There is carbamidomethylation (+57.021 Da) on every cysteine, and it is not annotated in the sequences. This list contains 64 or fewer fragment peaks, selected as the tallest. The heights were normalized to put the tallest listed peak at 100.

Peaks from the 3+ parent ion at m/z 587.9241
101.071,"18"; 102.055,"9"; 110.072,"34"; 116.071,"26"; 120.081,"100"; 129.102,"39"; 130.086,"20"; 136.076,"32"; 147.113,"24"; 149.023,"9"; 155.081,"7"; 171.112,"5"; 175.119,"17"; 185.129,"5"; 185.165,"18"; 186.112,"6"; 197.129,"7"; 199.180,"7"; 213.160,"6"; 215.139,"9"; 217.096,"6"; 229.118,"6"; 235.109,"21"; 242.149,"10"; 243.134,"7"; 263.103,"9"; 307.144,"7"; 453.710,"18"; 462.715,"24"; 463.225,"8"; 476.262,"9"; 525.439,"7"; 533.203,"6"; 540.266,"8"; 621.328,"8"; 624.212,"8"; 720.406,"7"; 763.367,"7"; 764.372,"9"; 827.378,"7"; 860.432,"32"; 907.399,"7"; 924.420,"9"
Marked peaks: y1 +R at 175.119, y4 +FM(+15.99)A at 540.266, y7 +GTE at 827.378, y8 +P at 924.420, y8(2+) at 462.715, b2 +FD at 263.103, b5 +SNC at 624.212, y4-CH4SO at 476.262, y8-CH4SO at 860.432, y8-NH3 at 907.399, y8-H2O(2+) at 453.710, a2 at 235.109, immonium E at 102.055, immonium F at 120.081
Possible identities: {"FDSNCITPGTEFM(+15.99)AR": "strong"}
Elemental formula: C74H112N20O26S2 | Calculated monoisotopic mass: 1760.7498 Da | Precursor mass error: +0.4 ppm | Share of listed intensity explained: 44% | Bond coverage: 6 of 14 | Taxon: Homo sapiens | Precursor neutral mass: 1760.750 Da

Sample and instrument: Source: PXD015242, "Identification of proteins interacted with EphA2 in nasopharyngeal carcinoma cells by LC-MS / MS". The biological source of the sample is Homo sapiens. Conditions of this sample: strain: 5-8F nasopharyngeal carcinoma cell line; material: cell lysate; health: nasopharyngeal carcinoma; extract: anti-EphA2 co-immunoprecipitate, SDS-PAGE in-gel tryptic digest. Digest: trypsin. The instrument was Q Exactive, and the fragmentation method was HCD.